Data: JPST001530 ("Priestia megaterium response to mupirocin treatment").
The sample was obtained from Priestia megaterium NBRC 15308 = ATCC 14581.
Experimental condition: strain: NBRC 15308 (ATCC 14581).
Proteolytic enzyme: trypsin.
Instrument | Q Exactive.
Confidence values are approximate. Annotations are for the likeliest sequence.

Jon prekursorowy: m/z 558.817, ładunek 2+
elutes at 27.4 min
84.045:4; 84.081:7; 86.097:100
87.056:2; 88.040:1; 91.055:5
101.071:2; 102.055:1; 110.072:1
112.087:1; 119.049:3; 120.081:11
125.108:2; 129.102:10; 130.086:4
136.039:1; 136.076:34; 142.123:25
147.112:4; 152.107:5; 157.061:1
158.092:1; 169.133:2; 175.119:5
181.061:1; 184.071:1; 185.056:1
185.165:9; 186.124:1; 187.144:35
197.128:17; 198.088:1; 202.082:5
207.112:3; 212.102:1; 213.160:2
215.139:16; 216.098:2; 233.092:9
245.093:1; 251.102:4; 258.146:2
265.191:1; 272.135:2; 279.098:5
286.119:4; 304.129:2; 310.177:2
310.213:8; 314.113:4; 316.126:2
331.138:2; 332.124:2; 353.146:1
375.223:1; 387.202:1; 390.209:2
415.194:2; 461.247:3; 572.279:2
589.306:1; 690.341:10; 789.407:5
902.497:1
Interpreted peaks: 84.045 -> immonium E-18, 84.081 -> immonium K-17, 86.097 -> immonium L/I, 87.056 -> immonium N, 102.055 -> immonium E, 129.102 -> y1-18, 130.086 -> y1-17, 147.112 -> y1, 184.071 -> int. SN-18, 185.165 -> int. IV-28, 187.144 -> a2, 197.128 -> b2-18, 202.082 -> int. SN, 213.160 -> int. IV, 215.139 -> b2, 258.146 -> y2-18, 310.213 -> b3-18, 316.126 -> int. SNN, 375.223 -> y3, 415.194 -> int. VSNN, 690.341 -> y6, 789.407 -> y7, 902.497 -> y8
Best match: ITIVSNNVEK [very strong]
Intensity explained: 61%
Bonds covered: 5 of 9
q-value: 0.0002
Taxon: Priestia megaterium
Order not fixed by the main ion series: I1-T2, S5-N7, V8-E9